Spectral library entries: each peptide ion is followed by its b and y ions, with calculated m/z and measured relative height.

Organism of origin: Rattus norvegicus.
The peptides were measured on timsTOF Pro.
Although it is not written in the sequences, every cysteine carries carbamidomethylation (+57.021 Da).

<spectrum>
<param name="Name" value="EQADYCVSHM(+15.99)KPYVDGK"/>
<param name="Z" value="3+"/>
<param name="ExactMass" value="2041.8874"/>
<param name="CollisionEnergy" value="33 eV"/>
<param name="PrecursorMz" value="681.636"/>
<mz>329.146 589.287 678.346 718.837 800.368 806.441 857.882 893.400 953.476 1090.535</mz>
<height>636 696 704 545 613 265 325 999 394 416</height>
<assignment>"b3" "y10^2" "y6" "y12^2" "y13^2" "y7" "y14^2" "y15^2" "y8" "y9"</assignment>
</spectrum>

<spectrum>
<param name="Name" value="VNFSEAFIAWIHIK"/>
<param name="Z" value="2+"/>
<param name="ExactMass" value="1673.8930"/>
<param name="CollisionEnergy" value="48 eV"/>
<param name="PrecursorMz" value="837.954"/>
<mz>214.119 361.187 397.256 510.340 577.262 648.299 696.419 767.456 795.367 880.540 1027.609 1098.646 1227.688 1314.720 1461.789</mz>
<height>547 469 457 999 181 593 429 395 339 694 384 124 226 237 372</height>
<assignment>"b2" "b3" "y3" "y4" "b5" "b6" "y5" "y6" "b7" "y7" "y8" "y9" "y10" "y11" "y12"</assignment>
</spectrum>

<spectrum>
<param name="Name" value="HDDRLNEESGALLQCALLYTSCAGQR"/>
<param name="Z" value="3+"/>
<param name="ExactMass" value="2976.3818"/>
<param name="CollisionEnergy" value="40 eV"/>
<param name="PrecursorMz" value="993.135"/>
<mz>360.199 431.236 440.699 669.308 678.299 779.346 789.879 869.894 880.391 905.413 942.410 961.955 1018.497 1055.494 1100.029 1153.487 1194.068 1239.615 1274.084 1450.692</mz>
<height>999 599 730 565 504 504 382 556 174 643 504 426 487 617 504 478 599 469 756 478</height>
<assignment>"y3" "y4" "b7^2" "b12^2" "y6" "y7" "b14^2" "b15^2" "b7" "b16^2" "y8" "b17^2" "b18^2" "y9" "b19^2" "b10" "b21^2" "y11" "b22^2" "b13"</assignment>
</spectrum>

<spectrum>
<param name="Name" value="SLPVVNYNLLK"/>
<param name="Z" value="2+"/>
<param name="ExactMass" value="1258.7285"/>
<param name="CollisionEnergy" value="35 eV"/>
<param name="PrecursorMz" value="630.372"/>
<mz>260.197 373.281 487.324 496.313 650.387 764.430 863.499 962.567 1059.620</mz>
<height>603 389 148 309 188 409 999 335 322</height>
<assignment>"y2" "y3" "y4" "b5" "y5" "y6" "y7" "y8" "y9"</assignment>
</spectrum>

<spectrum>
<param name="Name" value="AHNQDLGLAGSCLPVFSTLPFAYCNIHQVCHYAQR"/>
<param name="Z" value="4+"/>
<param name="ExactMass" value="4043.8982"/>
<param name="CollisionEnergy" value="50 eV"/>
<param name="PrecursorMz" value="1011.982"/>
<mz>374.215 489.244 537.278 669.317 674.337 679.316 717.843 736.337 767.378 793.359 834.368 840.912 849.421 920.458 977.480 983.944 1032.470 1139.536 1183.052 1224.543 1337.627 1354.647 1491.204 1492.713</mz>
<height>536 624 301 220 433 999 500 345 654 147 220 66 852 500 353 595 573 419 793 309 257 95 375 162</height>
<assignment>"y3" "b10^2" "y4" "b13^2" "y5" "b6" "b14^2" "b7" "b15^2" "y12^2" "y6" "b16^2" "b8" "b9" "b10" "y15^2" "y16^2" "y18^2" "y19^2" "b12" "b13" "y22^2" "y24^2" "b27^2"</assignment>
</spectrum>

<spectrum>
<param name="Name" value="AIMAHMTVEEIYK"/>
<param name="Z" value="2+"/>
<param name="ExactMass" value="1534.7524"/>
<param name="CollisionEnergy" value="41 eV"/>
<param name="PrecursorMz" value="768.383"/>
<mz>310.176 316.169 423.260 524.265 552.303 655.305 681.345 756.353 780.414 855.422 881.461 984.464 1012.502 1113.507 1149.561 1226.591</mz>
<height>529 819 265 956 999 410 222 461 572 188 290 367 418 316 427 666</height>
<assignment>"y2" "b3" "y3" "b5" "y4" "b6" "y5" "b7" "y6" "b8" "y7" "b9" "y8" "b10" "y9" "b11"</assignment>
</spectrum>

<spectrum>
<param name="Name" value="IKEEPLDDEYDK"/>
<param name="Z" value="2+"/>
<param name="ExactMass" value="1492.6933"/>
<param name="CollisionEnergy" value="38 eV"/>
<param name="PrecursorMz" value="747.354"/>
<mz>425.203 500.271 554.246 994.436 1123.479 1252.522</mz>
<height>607 746 759 999 961 974</height>
<assignment>"y3" "b4" "y4" "y8" "y9" "y10"</assignment>
</spectrum>

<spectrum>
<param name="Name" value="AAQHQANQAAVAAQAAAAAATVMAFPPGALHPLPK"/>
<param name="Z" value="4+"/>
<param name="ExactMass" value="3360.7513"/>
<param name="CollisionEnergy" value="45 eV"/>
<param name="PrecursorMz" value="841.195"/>
<mz>408.199 425.202 460.720 496.239 513.808 545.773 581.292 607.295 680.839 704.445 716.358 721.338 775.482 832.504 849.396 929.557 991.470 1001.551 1026.609 1090.539 1173.678 1186.151 1232.613 1244.715</mz>
<height>538 632 598 623 555 717 692 307 589 700 213 461 819 452 162 794 555 615 999 299 367 529 265 359</height>
<assignment>"b4" "b8^2" "b9^2" "b10^2" "y10^2" "b11^2" "b12^2" "b6" "b14^2" "y6" "b15^2" "b7" "y7" "y8" "b8" "y9" "b10" "y21^2" "y10" "b11" "y11" "y25^2" "b13" "y12"</assignment>
</spectrum>

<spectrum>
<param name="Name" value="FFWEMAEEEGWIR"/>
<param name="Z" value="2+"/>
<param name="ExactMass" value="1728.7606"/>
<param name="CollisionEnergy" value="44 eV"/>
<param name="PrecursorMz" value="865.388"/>
<mz>295.144 481.223 531.304 610.266 660.346 741.307 789.389 918.432 989.469 1120.509 1199.471 1249.552 1435.631 1582.699</mz>
<height>456 708 543 757 737 708 718 999 951 757 659 252 824 621</height>
<assignment>"b2" "b3" "y4" "b4" "y5" "b5" "y6" "y7" "y8" "y9" "b9" "y10" "y11" "y12"</assignment>
</spectrum>

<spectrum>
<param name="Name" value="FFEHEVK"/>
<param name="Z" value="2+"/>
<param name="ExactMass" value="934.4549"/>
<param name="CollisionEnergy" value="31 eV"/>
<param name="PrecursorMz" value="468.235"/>
<mz>246.181 295.144 375.224 424.187 512.283 561.246 641.325 690.288 788.394 789.357</mz>
<height>190 106 271 190 908 126 999 233 901 110</height>
<assignment>"y2" "b2" "y3" "b3" "y4" "b4" "y5" "b5" "y6" "b6"</assignment>
</spectrum>

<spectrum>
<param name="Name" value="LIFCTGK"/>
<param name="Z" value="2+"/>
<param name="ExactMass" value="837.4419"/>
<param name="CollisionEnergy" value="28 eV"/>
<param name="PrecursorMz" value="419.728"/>
<mz>204.134 305.182 465.213 612.281 725.365</mz>
<height>82 270 289 999 469</height>
<assignment>"y2" "y3" "y4" "y5" "y6"</assignment>
</spectrum>